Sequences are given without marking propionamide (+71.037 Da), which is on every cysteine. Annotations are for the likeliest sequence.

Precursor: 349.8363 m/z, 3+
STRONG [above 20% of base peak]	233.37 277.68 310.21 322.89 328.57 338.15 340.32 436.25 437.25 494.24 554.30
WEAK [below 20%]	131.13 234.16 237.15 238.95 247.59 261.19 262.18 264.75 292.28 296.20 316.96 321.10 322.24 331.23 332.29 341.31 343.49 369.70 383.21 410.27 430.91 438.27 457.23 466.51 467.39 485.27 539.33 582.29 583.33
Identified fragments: 310.21 [y2] | 457.23 [y3] | 554.30 [y4] | 277.68 [y4^2] | 316.96 [y7^3] | 237.15 [b2] | 494.24 [b4] | 247.59 [b4^2] | 296.20 [b5^2] | 369.70 [b6^2] | 292.28 [y2-H2O] | 338.15 [a3]
Proposed peptide: VHEQPM[Oxidation]YK
How sure: very likely
PTMs: oxidation on M6; Mass error: +1.5 ppm; From protein: Glycosyltransferase (CD630_02400, Q18CX6); Residues: 146-153; Species: Clostridioides difficile; Neutral mass: 1046.487 Da; Residues the ladder does not order: E3-Q4, Y7-K8

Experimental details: The sample was sourced from Clostridioides difficile 630. Conditions of this sample: strain: 630Δerm; material: cells; extract: cytosolic protein fraction; medium: brain heart infusion (BHI) complex medium; time: late exponential phase; internal standard: 15N-labelled cells grown on 15N-CDCM. enzyme=trypsin. The instrument was LTQ Orbitrap Velos, and the fragmentation method was CID. MS2 resolution: low (0.5 m/z tolerance).